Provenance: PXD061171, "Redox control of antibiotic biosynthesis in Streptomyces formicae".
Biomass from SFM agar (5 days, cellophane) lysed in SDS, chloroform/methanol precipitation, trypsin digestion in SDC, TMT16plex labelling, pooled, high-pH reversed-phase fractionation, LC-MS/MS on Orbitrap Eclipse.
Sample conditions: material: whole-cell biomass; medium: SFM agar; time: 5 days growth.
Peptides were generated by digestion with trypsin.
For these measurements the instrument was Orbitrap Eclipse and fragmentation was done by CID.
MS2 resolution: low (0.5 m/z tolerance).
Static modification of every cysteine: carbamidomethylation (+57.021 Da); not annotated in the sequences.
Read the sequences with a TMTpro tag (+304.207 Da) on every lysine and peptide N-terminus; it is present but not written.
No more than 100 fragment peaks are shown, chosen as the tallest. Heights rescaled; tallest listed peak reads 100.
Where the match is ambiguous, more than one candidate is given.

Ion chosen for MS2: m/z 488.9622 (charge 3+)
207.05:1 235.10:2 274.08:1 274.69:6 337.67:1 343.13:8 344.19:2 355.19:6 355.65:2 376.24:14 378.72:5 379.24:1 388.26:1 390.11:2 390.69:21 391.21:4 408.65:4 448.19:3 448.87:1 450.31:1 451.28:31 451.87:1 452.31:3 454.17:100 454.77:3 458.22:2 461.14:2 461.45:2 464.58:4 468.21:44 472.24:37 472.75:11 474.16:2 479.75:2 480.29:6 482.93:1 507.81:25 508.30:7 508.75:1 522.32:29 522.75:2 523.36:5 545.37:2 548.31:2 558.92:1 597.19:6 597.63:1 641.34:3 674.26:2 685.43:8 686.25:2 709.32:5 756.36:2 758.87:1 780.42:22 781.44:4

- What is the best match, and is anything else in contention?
  * YLQAYAK [firm, 99%]

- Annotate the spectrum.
  b1+ = 468.21; b5++ = 472.24; y1+ = 451.28; y2+ = 522.32; b6++ = 507.81; b4+ = 780.42; b4++ = 390.69; y3++ = 343.13; y3+ = 685.43; b3+ = 709.32; y4++ = 378.72; b4+ M+1 = 781.44; y3+ M+1 = 686.25

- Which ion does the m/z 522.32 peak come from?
  At m/z 522.32 the ion is y2+, which denotes the last 2 residues (AK), charge 1+.

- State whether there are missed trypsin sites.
  Zero.

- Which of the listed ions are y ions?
  y1, y2, y3 and y4.

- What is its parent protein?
  Penicillin amidase (KY5_3385c, A0A291QA90), residues 153 to 159.